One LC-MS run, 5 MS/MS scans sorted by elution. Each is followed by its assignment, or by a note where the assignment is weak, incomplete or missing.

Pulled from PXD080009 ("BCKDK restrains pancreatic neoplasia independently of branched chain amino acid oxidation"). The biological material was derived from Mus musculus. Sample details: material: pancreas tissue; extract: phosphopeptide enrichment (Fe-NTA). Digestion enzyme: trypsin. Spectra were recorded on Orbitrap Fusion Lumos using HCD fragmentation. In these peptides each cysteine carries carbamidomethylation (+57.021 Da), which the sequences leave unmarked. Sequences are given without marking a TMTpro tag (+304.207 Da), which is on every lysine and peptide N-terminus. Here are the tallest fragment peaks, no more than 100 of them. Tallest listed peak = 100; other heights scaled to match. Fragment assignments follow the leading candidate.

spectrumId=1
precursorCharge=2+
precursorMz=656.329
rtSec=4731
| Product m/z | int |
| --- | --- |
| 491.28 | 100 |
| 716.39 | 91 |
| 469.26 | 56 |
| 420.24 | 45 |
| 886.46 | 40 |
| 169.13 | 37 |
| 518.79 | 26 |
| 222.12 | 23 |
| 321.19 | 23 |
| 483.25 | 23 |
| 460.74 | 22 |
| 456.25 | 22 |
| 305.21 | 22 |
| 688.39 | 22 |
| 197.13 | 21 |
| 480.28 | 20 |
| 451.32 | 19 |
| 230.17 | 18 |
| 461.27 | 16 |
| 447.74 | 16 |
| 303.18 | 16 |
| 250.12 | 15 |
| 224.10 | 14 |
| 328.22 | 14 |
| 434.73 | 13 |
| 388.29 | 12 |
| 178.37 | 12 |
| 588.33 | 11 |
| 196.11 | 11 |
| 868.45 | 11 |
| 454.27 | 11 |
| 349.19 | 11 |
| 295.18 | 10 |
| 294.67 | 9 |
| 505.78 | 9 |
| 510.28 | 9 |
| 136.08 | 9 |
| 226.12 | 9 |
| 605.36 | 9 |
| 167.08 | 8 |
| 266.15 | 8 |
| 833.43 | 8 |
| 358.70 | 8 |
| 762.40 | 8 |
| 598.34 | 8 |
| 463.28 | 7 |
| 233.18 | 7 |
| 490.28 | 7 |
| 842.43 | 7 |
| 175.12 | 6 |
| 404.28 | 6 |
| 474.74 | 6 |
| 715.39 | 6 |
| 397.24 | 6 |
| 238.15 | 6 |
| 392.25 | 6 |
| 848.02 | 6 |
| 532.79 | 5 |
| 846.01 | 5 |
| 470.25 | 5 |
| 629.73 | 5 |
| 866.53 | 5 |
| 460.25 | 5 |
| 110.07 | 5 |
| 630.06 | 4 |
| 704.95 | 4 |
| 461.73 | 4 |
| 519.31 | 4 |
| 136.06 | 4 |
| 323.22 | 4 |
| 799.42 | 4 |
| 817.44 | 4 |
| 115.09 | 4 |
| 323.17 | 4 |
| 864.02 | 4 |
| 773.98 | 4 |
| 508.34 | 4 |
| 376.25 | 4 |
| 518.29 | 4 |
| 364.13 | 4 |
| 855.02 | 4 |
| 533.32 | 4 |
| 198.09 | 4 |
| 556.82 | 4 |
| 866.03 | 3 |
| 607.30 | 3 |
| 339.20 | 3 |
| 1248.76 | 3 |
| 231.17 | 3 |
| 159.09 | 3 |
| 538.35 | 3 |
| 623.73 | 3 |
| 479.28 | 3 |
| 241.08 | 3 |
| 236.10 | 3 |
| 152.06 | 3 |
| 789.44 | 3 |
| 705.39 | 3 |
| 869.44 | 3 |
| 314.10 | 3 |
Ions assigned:
231.17 y2+ +VL
328.22 y3+ +P
420.24 b1+ +D
491.28 b2+ +A
588.33 b3+ +P
716.39 b4+ +Q
817.44 b5+ +T
397.24 y4-H3PO4+
799.42 b5-H2O+
886.46 b6-H3PO4+
392.25 a1+
463.28 a2+
688.39 a4+
364.13 internal-S[+79.9663]PV
305.21 tag ion
Peptide call: DAPQTS[+79.9663]PVL [99%]
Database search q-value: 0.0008; Specificity: one end was not made by the enzyme

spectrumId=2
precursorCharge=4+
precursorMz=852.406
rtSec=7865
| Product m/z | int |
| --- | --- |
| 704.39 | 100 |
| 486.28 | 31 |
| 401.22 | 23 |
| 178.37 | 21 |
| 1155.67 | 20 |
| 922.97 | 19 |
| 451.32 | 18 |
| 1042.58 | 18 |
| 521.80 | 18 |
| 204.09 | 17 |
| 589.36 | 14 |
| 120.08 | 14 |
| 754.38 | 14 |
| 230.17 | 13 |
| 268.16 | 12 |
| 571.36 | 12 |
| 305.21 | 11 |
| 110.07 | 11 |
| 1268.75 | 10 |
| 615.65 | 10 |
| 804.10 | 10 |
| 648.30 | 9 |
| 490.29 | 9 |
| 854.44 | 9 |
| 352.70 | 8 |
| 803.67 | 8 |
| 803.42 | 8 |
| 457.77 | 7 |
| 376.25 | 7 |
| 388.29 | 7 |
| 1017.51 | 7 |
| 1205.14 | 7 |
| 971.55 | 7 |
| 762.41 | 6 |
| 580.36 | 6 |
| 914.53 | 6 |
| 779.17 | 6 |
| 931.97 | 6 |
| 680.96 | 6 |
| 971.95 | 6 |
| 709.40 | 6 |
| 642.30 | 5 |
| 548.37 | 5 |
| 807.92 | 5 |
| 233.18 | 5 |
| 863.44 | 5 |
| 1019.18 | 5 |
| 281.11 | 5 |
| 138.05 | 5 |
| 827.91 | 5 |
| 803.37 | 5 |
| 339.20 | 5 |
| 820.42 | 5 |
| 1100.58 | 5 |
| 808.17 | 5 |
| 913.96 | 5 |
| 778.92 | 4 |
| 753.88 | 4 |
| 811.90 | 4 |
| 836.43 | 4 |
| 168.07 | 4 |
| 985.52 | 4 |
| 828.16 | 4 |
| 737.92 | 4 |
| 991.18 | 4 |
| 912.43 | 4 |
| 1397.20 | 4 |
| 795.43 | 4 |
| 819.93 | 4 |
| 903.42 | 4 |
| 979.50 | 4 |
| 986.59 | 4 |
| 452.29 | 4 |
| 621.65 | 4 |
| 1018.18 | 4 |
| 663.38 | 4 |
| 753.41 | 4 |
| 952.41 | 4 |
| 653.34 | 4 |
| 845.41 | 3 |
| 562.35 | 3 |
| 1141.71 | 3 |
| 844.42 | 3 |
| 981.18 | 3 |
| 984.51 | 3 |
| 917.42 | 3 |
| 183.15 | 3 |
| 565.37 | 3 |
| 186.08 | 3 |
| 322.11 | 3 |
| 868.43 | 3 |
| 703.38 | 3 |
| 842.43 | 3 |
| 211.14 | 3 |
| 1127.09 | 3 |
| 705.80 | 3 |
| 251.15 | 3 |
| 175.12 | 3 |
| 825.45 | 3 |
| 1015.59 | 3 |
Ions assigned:
451.32 y1+ +K
580.36 y2+ +E
709.40 y3+ +E
1141.71 y4+ +K
571.36 y4++
376.25 b1+ +A
490.29 b2+ +N
589.36 b3+ +V
704.39 b4+ +D
914.53 b6+ +PL
971.55 b7+ +G
1042.58 b8+ +A
1155.67 b9+ +L
1268.75 b10+ +I
844.42 b13++ +HS[+79.9663]D
562.35 y2-H2O+
663.38 y6-H3PO4++
952.41 y10-H3PO4++
737.92 b12-H3PO4++
795.43 b13-H3PO4++
827.91 precursor-H3PO4++++
268.16 internal-PLG
339.20 internal-PLGA
452.29 internal-PLGAL
565.37 internal-PLGALI
110.07 imm(H)
305.21 tag ion
828.16 precursor-H3PO4++++ isotope
Peptide call: ANVDPLGALIHS[+79.9663]DS[+79.9663]ES[+79.9663]DKEEK [98%]
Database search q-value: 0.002

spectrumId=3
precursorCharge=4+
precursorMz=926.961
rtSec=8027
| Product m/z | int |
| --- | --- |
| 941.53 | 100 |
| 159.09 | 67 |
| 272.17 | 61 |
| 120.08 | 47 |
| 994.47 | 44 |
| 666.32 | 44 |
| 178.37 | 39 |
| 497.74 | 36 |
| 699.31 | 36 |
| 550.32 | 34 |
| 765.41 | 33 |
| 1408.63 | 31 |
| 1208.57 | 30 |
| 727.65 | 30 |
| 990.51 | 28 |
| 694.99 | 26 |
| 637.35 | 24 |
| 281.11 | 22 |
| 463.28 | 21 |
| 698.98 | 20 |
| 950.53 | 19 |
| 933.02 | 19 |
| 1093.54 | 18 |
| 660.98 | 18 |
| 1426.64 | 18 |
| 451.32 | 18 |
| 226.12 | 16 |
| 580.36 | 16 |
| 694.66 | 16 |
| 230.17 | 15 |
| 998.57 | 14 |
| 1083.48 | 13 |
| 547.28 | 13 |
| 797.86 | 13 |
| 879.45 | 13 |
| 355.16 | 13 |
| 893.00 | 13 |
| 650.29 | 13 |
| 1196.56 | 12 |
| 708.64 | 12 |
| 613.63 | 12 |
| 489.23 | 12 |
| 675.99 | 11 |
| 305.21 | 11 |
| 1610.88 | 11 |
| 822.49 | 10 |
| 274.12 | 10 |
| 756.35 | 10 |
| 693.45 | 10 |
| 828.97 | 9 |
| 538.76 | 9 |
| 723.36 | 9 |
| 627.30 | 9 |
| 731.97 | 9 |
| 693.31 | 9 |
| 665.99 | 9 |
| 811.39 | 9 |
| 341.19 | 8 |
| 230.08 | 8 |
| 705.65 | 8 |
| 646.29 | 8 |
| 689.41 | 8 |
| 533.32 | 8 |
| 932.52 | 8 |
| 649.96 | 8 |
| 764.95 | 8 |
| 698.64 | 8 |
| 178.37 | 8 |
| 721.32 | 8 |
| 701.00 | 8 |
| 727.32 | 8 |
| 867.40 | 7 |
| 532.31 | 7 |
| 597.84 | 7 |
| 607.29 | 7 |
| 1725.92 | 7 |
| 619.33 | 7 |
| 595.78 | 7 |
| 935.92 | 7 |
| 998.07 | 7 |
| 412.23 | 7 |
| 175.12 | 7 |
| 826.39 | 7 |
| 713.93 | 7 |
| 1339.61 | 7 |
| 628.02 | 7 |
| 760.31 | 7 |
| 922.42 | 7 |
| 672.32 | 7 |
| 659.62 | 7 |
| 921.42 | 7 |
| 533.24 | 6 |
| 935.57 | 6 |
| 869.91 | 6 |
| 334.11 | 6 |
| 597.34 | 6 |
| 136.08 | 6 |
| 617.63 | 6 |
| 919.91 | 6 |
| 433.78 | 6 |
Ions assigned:
175.12 y1+ +R
272.17 y2+ +P
990.51 y14++
811.39 y25++++
463.28 b2+ +GT
550.32 b3+ +S
637.35 b4+ +S
765.41 b5+ +Q
879.45 b6+ +N
994.47 b7+ +D
1093.54 b8+ +V
1208.57 b9+ +D
1339.61 b10+ +M
1426.64 b11+ +S
341.19 y3-H3PO4+
412.23 y4-H3PO4+
713.93 y10-H3PO4++
828.97 y12-H3PO4++
893.00 y13-H3PO4++
941.53 y14-H3PO4++
998.07 y15-H3PO4++
532.31 b3-H2O+
619.33 b4-H2O+
1408.63 b11-H2O+
334.11 internal-DMS
355.16 internal-PQE
159.09 imm(W)
305.21 tag ion
998.57 y15-H3PO4++ isotope
Peptide call: GTSSQNDVDMSWIPQETLNQINKAS[+79.9663]PR [99%]
Specificity: one end was not made by the enzyme

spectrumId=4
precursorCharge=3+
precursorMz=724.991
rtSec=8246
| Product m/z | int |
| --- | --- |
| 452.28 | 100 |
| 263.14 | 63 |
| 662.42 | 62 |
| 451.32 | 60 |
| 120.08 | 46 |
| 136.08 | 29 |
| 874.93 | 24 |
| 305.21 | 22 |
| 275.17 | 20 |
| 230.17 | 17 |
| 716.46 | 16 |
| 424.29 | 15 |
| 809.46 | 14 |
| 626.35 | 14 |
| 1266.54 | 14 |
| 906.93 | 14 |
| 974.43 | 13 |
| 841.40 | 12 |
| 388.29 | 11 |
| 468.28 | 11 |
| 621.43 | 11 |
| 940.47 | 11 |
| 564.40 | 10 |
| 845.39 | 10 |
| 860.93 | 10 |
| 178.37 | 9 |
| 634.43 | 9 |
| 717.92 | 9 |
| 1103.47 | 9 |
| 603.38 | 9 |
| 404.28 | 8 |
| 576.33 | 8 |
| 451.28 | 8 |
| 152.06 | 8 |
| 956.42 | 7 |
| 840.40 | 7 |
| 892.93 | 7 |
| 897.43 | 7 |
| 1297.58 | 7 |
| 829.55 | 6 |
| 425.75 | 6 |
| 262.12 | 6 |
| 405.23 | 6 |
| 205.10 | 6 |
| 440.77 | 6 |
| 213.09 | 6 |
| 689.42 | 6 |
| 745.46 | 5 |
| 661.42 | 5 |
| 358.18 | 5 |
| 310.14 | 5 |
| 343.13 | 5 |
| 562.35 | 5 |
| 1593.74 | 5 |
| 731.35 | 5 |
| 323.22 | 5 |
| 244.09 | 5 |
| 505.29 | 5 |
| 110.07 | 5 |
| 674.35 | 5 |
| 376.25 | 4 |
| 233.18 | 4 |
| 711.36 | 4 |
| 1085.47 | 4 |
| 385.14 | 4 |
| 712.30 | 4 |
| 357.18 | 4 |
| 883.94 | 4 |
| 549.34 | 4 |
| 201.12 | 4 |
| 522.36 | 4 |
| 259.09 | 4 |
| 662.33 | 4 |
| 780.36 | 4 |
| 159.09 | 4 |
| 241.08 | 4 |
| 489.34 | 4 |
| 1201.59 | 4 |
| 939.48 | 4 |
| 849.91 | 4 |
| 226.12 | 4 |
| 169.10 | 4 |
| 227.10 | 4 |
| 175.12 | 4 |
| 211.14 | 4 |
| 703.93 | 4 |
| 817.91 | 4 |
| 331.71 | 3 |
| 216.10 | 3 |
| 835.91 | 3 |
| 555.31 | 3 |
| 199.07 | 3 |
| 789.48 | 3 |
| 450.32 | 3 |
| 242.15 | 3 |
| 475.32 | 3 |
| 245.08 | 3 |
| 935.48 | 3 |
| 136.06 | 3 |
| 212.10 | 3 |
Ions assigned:
263.14 y2+ +PF
662.33 y5+ +REN
452.28 b1+ +F
549.34 b2+ +P
662.42 b3+ +L
809.46 b4+ +M[+15.9949]
731.35 y6-H3PO4+
845.39 y7-H3PO4+
974.43 y8-H3PO4+
1103.47 y9-H3PO4+
1266.54 y10-H3PO4+
745.46 b4-CH4SO+
849.91 b11-H3PO4++
906.93 b12-H3PO4++
424.29 a1+
634.43 a3+
211.14 internal-PL
212.10 internal-NP
216.10 internal-EN-CO
241.08 internal-EE-H2O
244.09 internal-EN
259.09 internal-EE
358.18 internal-PLM[+15.9949]
120.08 imm(F)
136.08 imm(Y)
305.21 tag ion
Peptide call: FPLM[+15.9949]YEENS[+79.9663]RENPF [60%]; else something unlisted [40%]

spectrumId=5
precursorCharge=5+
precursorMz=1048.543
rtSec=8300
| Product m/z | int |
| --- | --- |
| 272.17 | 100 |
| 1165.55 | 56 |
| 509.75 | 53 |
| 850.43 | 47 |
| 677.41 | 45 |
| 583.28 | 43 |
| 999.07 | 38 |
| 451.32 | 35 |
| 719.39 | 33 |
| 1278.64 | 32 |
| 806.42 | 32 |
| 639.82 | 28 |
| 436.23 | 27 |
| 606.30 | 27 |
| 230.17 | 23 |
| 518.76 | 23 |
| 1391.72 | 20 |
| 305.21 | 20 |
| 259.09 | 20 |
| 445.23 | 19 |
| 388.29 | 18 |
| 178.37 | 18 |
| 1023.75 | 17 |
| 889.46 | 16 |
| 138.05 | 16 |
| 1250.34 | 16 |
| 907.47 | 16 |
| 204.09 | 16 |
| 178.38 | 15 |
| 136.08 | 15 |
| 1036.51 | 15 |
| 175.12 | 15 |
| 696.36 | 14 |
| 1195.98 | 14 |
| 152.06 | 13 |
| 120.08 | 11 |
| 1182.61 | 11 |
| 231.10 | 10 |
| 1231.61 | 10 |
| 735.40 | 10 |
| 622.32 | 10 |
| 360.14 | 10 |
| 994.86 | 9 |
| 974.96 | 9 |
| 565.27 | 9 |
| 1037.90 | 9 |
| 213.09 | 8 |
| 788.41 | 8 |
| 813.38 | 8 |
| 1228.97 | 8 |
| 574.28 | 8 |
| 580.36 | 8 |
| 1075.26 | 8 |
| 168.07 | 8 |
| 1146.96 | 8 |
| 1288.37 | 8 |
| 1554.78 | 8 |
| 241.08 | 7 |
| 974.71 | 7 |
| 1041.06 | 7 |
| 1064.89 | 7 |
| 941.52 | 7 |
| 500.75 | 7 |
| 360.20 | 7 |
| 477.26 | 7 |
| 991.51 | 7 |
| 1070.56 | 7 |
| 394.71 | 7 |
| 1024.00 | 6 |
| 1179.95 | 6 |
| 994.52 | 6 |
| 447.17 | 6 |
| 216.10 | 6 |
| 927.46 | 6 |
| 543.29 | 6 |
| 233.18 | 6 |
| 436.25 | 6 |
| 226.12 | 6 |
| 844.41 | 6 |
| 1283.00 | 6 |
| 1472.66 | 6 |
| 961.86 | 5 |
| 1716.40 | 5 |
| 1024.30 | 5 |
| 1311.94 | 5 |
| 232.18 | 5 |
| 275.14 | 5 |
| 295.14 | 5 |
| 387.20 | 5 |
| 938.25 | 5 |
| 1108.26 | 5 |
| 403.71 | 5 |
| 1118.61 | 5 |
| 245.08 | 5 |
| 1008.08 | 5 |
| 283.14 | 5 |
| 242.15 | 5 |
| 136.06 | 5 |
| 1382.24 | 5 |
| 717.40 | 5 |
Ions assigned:
451.32 y1+ +K
580.36 y2+ +E
677.41 y3+ +P
844.41 y4+ +S[+79.9663]
1231.61 y16++
994.52 y18+++ +SK
1283.00 y25+++
477.26 b2+ +GD
606.30 b3+ +E
719.39 b4+ +L
806.42 b5+ +S
907.47 b6+ +T
1036.51 b7+ +E
1165.55 b8+ +E
1278.64 b9+ +L
1391.72 b10+ +L
1554.78 b11+ +Y
1041.06 y13-H3PO4++
1182.61 y16-H3PO4++
1716.40 y22-H2O++
788.41 b5-H2O+
889.46 b6-H2O+
360.14 internal-TEE
447.17 internal-STEE
120.08 imm(F)
136.08 imm(Y)
305.21 tag ion
Peptide call: GDELSTEELLYFSQLQVSKPADEKETESGRNS[+79.9663]PEK isolated at M+1 [85%]; else GDELSTEELLYFSQLQVSKPADEKETES[+79.9663]GRNSPEK isolated at M+1 [10%]
The fragments leave the site open.
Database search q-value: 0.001